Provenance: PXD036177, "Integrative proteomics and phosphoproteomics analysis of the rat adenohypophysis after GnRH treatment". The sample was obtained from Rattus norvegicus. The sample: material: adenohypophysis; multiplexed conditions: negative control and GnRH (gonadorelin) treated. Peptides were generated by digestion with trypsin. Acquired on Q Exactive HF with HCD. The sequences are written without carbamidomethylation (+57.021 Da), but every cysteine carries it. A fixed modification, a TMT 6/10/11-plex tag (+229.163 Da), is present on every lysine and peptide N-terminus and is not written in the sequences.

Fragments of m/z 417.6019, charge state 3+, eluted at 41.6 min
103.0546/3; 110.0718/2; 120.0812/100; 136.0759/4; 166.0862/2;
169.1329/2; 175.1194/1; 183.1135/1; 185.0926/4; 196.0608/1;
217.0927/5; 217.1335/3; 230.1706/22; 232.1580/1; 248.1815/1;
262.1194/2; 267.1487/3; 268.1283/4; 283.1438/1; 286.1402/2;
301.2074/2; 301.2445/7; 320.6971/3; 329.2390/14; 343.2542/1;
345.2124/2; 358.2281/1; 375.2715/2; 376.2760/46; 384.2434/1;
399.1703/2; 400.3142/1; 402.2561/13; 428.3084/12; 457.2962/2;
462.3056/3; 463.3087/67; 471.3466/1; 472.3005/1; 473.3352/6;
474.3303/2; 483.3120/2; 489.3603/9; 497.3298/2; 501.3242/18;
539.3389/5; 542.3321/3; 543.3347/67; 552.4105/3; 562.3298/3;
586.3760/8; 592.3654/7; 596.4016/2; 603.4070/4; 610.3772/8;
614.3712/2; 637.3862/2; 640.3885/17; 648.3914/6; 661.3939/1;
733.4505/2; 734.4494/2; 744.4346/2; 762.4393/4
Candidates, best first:
1) ATVFNLK (prob. 99%)
Modifications: only the fixed ones
Formula: C53[13C]8H101N11[15N]2O14
Mass error: +3.1 ppm
Matched intensity: 45%
Backbone bonds with an ion: 6 of 6
From protein: Eukaryotic translation initiation factor 2A (Eif2a, A0A8I6GH40)
Position in protein: 346-352
Residues whose order the peaks leave open: none
Peak annotations:
y1	376.2760
y2	489.3603
y3	603.4070
b1	301.2074
b2	402.2561
b3	501.3242
b4	648.3914
b5	762.4393
y2-H2O	471.3466
y3-NH3	586.3760
y4-NH3	733.4505
b2-H2O	384.2434
b3-H2O	483.3120
int FN	262.1194
immonium F	120.0812
intact tag	230.1706